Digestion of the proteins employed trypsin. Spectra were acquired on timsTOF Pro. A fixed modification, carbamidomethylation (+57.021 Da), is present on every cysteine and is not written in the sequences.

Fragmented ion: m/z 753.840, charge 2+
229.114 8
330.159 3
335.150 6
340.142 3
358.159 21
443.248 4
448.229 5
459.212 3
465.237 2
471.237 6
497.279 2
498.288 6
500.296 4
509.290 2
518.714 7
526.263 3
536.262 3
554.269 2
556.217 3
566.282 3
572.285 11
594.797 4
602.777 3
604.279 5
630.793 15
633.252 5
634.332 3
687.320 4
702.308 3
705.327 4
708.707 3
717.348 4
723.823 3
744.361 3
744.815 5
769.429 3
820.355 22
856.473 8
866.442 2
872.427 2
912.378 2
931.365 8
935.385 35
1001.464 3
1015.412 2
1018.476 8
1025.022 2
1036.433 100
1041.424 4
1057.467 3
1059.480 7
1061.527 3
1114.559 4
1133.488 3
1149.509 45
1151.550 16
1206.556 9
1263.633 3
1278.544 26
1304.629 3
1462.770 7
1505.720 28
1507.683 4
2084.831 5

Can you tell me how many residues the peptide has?
It has 12 residues.

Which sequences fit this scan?
DLEITDDEQLCR [0.99]

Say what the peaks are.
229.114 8 b2+
330.159 3 a3+
335.150 6 y2+
340.142 3 b3-H2O+
358.159 21 b3+
443.248 4 a4+
448.229 5 y3+
459.212 3 ?
465.237 2 ?
471.237 6 b4+
497.279 2 ?
498.288 6 ?
500.296 4 ?
509.290 2 ?
518.714 7 y8++
526.263 3 ?
536.262 3 ?
554.269 2 b5-H2O+
556.217 3 ?
566.282 3 ?
572.285 11 b5+
594.797 4 ?
602.777 3 ?
604.279 5 ?
630.793 15 ?
633.252 5 ?
634.332 3 ?
687.320 4 b6+
702.308 3 ?
705.327 4 y5+
708.707 3 ?
717.348 4 ?
723.823 3 ?
744.361 3 ?
744.815 5 p-H2O++
769.429 3 ?
820.355 22 y6+
856.473 8 ?
866.442 2 ?
872.427 2 ?
912.378 2 ?
931.365 8 b8+
935.385 35 y7+
1001.464 3 ?
1015.412 2 ?
1018.476 8 ?
1025.022 2 ?
1036.433 100 y8+
1041.424 4 b9-H2O+
1057.467 3 ?
1059.480 7 ?
1061.527 3 ?
1114.559 4 ?
1133.488 3 ?
1149.509 45 y9+
1151.550 16 ?
1206.556 9 ?
1263.633 3 ?
1278.544 26 y10+
1304.629 3 ?
1462.770 7 ?
1505.720 28 ?
1507.683 4 ?
2084.831 5 ?

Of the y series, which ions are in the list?
y2, y3, y5, y6, y7, y8, y9 and y10.